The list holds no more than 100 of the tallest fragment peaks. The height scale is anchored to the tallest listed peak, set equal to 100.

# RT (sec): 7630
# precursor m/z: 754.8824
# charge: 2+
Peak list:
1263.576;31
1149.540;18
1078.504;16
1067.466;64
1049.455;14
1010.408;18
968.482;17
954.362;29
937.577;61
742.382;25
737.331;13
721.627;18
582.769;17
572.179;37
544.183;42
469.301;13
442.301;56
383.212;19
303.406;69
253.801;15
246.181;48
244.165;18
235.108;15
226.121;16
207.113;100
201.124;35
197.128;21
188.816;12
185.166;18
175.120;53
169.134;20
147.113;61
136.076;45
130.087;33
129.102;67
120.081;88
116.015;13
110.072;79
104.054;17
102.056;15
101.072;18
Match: TDDCHPWVLPVVK
ID confidence: high
Formula: C69H105N17O19S
Precursor error: +0.6 ppm
Intensity explained: 47%
Backbone bonds with an ion: 6 of 12
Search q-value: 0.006
Species: Homo sapiens
Neutral mass: 1507.750 Da
Annotated peaks:
m/z 147.113: y1
m/z 246.181: y2
m/z 442.301: y4
m/z 937.577: y8
m/z 469.301: y8^2
m/z 572.179: b5
m/z 954.362: b8
m/z 1067.466: b9
m/z 582.769: b10^2
m/z 1263.576: b11
m/z 129.102: y1-18
m/z 130.087: y1-17
m/z 1049.455: b9-18
m/z 544.183: a5
m/z 110.072: imm H

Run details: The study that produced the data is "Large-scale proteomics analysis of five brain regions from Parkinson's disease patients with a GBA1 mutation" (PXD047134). The sample was taken from Homo sapiens. Proteolytic enzyme: trypsin. Acquisition: HCD on Q Exactive HF.